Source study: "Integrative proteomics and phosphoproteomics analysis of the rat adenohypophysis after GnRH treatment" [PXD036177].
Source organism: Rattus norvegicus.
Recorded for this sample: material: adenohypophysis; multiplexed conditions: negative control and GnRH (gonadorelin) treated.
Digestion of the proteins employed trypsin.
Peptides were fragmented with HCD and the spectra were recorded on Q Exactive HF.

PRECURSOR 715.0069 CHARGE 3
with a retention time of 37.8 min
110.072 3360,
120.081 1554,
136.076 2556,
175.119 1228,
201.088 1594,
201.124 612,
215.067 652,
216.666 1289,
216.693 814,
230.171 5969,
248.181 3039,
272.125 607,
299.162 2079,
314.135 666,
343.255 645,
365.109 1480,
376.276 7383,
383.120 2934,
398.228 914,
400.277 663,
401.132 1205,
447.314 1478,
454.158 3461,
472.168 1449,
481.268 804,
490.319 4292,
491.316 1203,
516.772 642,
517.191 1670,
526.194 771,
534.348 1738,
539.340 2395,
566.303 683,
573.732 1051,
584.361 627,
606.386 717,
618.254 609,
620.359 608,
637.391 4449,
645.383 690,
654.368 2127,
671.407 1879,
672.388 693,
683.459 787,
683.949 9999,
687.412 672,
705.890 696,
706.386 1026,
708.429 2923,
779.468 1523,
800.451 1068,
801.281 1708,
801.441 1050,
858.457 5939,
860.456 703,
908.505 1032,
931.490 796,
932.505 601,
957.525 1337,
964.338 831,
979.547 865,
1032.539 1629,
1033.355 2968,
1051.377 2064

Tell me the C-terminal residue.
K (lysine).

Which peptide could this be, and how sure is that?
HM[Oxidation]NADTDYSIAEAAFNK[TMT6plex]
Certainty: 0.95

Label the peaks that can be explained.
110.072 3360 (imm(H)),
120.081 1554 (imm(F)),
136.076 2556 (imm(Y)),
175.119 1228 (none),
201.088 1594 (none),
201.124 612 (none),
215.067 652 (none),
216.666 1289 (none),
216.693 814 (none),
230.171 5969 (intact tag),
248.181 3039 (none),
272.125 607 (internal-AEA),
299.162 2079 (none),
314.135 666 (none),
343.255 645 (none),
365.109 1480 (none),
376.276 7383 (y1),
383.120 2934 (none),
398.228 914 (none),
400.277 663 (none),
401.132 1205 (none),
447.314 1478 (none),
454.158 3461 (none),
472.168 1449 (none),
481.268 804 (y7-H2O++),
490.319 4292 (y2),
491.316 1203 (none),
516.772 642 (none),
517.191 1670 (b9-H2O++),
526.194 771 (b9++),
534.348 1738 (none),
539.340 2395 (none),
566.303 683 (none),
573.732 1051 (b10-H2O++),
584.361 627 (none),
606.386 717 (none),
618.254 609 (b11++),
620.359 608 (y3-NH3),
637.391 4449 (y3),
645.383 690 (none),
654.368 2127 (none),
671.407 1879 (none),
672.388 693 (none),
683.459 787 (none),
683.949 9999 (none),
687.412 672 (none),
705.890 696 (none),
706.386 1026 (none),
708.429 2923 (y4),
779.468 1523 (y5),
800.451 1068 (none),
801.281 1708 (b7),
801.441 1050 (none),
858.457 5939 (none),
860.456 703 (none),
908.505 1032 (y6),
931.490 796 (none),
932.505 601 (none),
957.525 1337 (none),
964.338 831 (b8),
979.547 865 (y7),
1032.539 1629 (none),
1033.355 2968 (b9-H2O),
1051.377 2064 (b9)